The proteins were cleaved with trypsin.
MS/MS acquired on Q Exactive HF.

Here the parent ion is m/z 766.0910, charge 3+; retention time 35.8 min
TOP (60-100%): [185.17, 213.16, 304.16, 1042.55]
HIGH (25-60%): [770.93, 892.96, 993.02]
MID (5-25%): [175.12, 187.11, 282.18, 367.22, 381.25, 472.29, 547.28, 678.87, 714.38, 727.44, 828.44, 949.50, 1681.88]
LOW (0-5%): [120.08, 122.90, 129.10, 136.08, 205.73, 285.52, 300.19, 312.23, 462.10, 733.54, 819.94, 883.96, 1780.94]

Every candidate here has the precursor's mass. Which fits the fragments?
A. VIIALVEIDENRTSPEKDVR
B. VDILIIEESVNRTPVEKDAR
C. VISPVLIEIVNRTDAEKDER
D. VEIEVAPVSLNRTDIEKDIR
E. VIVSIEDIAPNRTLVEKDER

Final answer: E, VIVSIEDIAPNRTLVEKDER. Matches among the b and y ions: 3 for A, 1 for B, 6 for C, 2 for D and 13 for E.

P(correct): 99%
Assigned peaks: {"y1": 175.12, "a2": 185.17, "internal VS": 187.11, "b2": 213.16, "internal IAP": 282.18, "internal IVS": 300.19, "y2": 304.16, "b3": 312.23, "b4-H2O": 381.25, "y4": 547.28, "y11++": 678.87, "y12++": 714.38, "y13++": 770.93, "y14-NH3++": 819.94, "y14++": 828.44, "y15-H2O++": 883.96, "y15++": 892.96, "y16++": 949.50, "y17++": 993.02, "y18++": 1042.55}